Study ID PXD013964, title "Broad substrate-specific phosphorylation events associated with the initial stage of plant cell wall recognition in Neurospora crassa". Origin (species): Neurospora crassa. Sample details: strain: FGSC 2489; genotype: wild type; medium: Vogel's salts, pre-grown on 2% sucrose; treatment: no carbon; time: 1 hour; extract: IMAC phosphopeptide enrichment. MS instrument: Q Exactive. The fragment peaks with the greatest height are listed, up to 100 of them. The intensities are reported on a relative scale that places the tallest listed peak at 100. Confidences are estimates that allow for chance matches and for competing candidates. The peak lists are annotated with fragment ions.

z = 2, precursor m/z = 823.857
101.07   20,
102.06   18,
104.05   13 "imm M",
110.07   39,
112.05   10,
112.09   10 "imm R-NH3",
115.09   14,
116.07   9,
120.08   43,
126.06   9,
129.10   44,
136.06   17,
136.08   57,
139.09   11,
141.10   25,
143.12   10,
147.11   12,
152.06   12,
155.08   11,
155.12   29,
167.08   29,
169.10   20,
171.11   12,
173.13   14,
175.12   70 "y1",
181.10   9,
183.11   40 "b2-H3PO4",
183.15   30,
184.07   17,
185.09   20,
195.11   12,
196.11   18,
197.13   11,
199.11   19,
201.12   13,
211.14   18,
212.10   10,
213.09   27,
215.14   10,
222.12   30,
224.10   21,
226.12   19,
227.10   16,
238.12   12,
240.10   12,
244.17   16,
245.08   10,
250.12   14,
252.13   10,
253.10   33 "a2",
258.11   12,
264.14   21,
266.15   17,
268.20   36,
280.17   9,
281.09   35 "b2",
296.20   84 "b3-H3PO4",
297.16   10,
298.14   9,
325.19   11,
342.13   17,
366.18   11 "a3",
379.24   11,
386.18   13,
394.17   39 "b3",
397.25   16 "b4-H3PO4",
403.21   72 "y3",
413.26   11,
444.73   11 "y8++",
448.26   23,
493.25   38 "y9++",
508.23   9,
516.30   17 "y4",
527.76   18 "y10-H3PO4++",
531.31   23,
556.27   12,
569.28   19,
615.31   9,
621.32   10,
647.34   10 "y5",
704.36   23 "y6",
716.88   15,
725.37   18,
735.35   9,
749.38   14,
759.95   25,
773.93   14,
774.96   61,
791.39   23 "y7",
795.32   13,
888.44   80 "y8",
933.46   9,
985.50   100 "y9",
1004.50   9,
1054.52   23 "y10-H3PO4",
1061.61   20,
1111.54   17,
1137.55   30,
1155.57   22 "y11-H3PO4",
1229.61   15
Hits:
1. S[Phospho]LLTS[Phospho]PPSGMLPMR, probability 0.99
Modifications: phosphorylation on S1 and phosphorylation on S5
Calculated monoisotopic mass: 1645.7010 Da
Share of listed intensity explained: 36%
Bond coverage: 10 of 13
Residues the ladder does not order: S1-L2, T4-S5, P12-M13